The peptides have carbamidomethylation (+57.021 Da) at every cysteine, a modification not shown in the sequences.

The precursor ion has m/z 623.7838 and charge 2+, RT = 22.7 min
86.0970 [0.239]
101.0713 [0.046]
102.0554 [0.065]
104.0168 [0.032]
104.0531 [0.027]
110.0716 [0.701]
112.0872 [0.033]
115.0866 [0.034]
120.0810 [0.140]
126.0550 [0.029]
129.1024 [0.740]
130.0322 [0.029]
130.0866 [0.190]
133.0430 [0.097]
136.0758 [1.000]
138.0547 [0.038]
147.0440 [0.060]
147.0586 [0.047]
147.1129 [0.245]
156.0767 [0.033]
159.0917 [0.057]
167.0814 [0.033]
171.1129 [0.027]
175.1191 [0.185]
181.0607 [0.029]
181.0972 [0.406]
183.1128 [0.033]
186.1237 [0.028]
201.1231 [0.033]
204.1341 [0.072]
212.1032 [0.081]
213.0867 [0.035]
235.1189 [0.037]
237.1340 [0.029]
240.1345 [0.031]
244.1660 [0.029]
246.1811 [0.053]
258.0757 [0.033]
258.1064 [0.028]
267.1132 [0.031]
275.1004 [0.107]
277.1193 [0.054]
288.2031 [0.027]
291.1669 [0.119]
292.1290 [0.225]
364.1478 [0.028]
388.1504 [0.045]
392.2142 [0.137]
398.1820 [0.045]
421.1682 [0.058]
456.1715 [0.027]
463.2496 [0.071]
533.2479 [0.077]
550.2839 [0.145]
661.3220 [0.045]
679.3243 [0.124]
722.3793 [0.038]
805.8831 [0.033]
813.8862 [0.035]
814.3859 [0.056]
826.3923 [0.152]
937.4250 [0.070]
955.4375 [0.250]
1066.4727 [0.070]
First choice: YQEFESATSGK - near certain
Theoretical neutral mass: 1245.5513 Da; Matched intensity: 59%; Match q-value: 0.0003; Protein's organism: Trichuris suis; Measured neutral mass: 1245.553 Da
Labelled peaks: immonium Q at 101.0713, immonium E at 102.0554, immonium F at 120.0810, y1-H2O at 129.1024, y1-NH3 at 130.0866, immonium Y at 136.0758, y1 at 147.1129, y2-H2O at 186.1237, y2 at 204.1341, int(QE) at 258.1064, b2-NH3 at 275.1004, int(EF) at 277.1193, y3 at 291.1669, b2 at 292.1290, int(FES) at 364.1478, y4 at 392.2142, b3 at 421.1682, y5 at 463.2496, y6 at 550.2839, y7-H2O at 661.3220, y7 at 679.3243, y8 at 826.3923, y9-H2O at 937.4250, y9 at 955.4375, y10-NH3 at 1066.4727

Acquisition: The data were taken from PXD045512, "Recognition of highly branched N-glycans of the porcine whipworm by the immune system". organism=Trichuris suis. The peptides come from proteins digested with trypsin. Spectra from Q Exactive.